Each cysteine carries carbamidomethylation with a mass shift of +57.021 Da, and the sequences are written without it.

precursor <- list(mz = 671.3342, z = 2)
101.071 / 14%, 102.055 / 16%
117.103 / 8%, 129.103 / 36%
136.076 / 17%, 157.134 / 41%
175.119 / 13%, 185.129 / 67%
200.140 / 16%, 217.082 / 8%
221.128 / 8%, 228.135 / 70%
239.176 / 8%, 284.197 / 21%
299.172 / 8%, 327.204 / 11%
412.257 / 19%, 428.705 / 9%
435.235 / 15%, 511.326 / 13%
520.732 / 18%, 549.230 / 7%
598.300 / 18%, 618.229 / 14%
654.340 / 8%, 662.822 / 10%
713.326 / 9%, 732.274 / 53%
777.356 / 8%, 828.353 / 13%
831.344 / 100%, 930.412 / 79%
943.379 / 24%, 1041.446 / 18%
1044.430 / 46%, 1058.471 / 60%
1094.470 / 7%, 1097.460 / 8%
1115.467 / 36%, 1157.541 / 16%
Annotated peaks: 175.12 is y1 +R, 618.23 is y5, 732.27 is y6 +N, 831.34 is y7 +V, 930.41 is y8 +V, 1058.47 is y9 +Q, 1157.54 is y10 +V, 185.13 is b2 +AL, 284.20 is b3 +V, 412.26 is b4 +Q, 511.33 is b5 +V, 1041.45 is y9-NH3, 520.73 is y9-H2O++, 157.13 is a2, 662.82 is parent-NH3++, 200.14 is int. VQ-CO, 228.14 is int. VQ, 327.20 is int. VQV, 101.07 is immonium Q, 102.06 is immonium E
Call: ALVQVVNCN[Ammonia-loss]GER, probability 65%

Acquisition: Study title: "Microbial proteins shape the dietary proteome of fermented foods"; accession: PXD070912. Sample details: material: tempeh; extract: SDS lysate, S-Trap tryptic peptides. The digesting enzyme was trypsin. Spectra were recorded on Orbitrap Exploris 480 using HCD fragmentation.